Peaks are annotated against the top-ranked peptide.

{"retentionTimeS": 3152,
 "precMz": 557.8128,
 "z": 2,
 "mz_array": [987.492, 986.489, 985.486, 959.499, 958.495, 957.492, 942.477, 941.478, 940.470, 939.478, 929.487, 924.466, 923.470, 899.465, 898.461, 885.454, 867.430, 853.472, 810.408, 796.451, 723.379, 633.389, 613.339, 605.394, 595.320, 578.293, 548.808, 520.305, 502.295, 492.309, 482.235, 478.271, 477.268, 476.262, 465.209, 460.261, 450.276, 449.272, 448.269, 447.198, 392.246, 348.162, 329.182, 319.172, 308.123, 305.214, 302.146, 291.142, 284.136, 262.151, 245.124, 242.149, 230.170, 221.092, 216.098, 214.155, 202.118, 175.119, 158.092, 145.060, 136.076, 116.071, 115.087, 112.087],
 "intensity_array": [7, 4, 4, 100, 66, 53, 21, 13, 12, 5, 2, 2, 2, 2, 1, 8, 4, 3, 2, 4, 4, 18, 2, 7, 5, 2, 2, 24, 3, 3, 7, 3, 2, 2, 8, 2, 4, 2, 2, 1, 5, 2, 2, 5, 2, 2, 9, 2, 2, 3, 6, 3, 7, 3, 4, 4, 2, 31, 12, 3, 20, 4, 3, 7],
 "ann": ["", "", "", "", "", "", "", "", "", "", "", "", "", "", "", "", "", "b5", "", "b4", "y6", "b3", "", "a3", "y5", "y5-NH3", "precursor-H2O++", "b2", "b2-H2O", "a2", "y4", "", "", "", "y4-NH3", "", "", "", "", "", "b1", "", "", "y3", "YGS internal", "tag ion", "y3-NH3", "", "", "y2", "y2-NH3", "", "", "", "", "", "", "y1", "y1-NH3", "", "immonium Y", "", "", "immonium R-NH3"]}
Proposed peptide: [+304.2071]-SQIYGSR
P(correct): 99%
Mods: a TMTpro tag on the N-terminus | Theoretical neutral mass: 1113.6103 Da | Mass error: +0.7 ppm | Matched intensity: 34% | Bonds covered: 6 of 6 | Order not shown by the fragments: none

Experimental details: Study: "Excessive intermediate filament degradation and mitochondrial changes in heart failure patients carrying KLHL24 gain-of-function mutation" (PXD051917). Derived from Homo sapiens. The proteins had been digested by trypsin. MS/MS on Orbitrap Exploris 480, fragmentation by HCD.